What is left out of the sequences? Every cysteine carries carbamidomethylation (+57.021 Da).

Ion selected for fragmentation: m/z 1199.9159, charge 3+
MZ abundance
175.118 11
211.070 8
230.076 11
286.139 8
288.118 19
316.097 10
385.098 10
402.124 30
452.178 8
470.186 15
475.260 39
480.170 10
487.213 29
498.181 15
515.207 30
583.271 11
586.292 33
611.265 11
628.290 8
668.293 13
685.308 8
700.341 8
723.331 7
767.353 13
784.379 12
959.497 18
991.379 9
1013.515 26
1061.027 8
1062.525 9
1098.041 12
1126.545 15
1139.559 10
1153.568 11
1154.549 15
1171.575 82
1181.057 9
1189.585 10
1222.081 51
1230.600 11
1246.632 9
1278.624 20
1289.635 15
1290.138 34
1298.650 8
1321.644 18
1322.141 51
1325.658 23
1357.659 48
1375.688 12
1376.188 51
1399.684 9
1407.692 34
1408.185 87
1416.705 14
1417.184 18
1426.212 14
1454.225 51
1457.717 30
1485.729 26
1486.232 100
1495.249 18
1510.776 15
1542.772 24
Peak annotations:
| m/z | ion |
|---|---|
| 175.118 | y_1 |
| 230.076 | b_2 |
| 286.139 | internal-DGL |
| 288.118 | internal-DTA |
| 316.097 | internal-M[Oxidation]AN[Ammonia-loss] |
| 385.098 | b_4-NH3 |
| 402.124 | b_4 |
| 475.260 | y_4 |
| 487.213 | a_5 |
| 498.181 | b_5-NH3 |
| 515.207 | b_5 |
| 586.292 | y_10²⁺ |
| 611.265 | b_6-NH3 |
| 628.290 | b_6 |
| 685.308 | b_7 |
| 767.353 | b_8-NH3 |
| 784.379 | b_8 |
| 959.497 | y_8 |
| 1013.515 | y_18²⁺ |
| 1139.559 | b_12-NH3 |
| 1153.568 | y_10-H2O |
| 1154.549 | y_10-NH3 |
| 1171.575 | y_10 |
| 1289.635 | y_24-CH4SO²⁺ |
| 1290.138 | y_24-CH4SO²⁺ iso1 |
| 1321.644 | y_24²⁺ |
| 1322.141 | y_24²⁺ iso1 |
| 1375.688 | y_26-CH4SO²⁺ |
| 1407.692 | y_26²⁺ |
| 1408.185 | y_26²⁺ iso1 |
| 1485.729 | y_28²⁺ |
Assignment: NDDGLLGVTASITM[Oxidation]AN[Ammonia-loss]GIQLQVTDPDRNVDTAQR
Confidence in the match: 35%

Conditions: Species: Nitrososphaera viennensis EN76. The sample: strain: EN76; material: membrane protein complex (ammonia monooxygenase band); treatment: DSSO cross-linking; medium: freshwater medium with ammonium chloride and pyruvate, continuous culture; extract: DDM membrane extract, BN-PAGE band 7. enzyme=trypsin. Acquired on Q Exactive HF with HCD.